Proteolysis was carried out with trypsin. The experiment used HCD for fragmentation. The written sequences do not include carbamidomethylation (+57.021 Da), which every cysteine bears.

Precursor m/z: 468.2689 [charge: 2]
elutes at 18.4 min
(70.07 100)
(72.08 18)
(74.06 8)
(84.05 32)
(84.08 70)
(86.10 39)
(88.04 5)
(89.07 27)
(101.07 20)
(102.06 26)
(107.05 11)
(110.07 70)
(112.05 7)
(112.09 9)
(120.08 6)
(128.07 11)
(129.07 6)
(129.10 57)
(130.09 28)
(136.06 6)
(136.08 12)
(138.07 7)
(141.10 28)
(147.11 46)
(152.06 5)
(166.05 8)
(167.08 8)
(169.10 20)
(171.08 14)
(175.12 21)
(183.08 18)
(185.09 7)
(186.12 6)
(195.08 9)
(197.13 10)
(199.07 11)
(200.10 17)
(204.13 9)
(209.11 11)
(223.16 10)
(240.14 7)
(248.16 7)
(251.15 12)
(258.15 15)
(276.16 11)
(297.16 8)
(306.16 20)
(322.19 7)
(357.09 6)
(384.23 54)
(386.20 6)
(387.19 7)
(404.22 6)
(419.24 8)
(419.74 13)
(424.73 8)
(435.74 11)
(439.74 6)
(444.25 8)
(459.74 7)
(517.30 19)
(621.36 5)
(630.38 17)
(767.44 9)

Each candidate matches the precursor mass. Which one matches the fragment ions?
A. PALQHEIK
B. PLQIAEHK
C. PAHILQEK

C, that is, PAHILQEK.

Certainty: 0.99
Fragment annotation: 70.07 [imm. P]; 84.08 [imm. K-NH3]; 110.07 [imm. H]; 129.10 [y1-H2O]; 384.23 [y6++]; 147.11 [y1]; 86.10 [imm. L/I]; 84.05 [imm. E-H2O]; 141.10 [a2]; 130.09 [y1-NH3]; 102.06 [imm. E]; 306.16 [b3]; 101.07 [imm. Q]; 169.10 [b2]; 517.30 [y4]; 630.38 [y5]; 258.15 [y2-H2O]; 419.74 [y7++]; 251.15 [internal HI]; 276.16 [y2]; 209.11 [internal AH]; 223.16 [internal HI-CO]; 767.44 [y6]; 419.24 [b4]; 387.19 [y3-NH3]; 322.19 [internal AHI]; 404.22 [y3]; 386.20 [y3-H2O]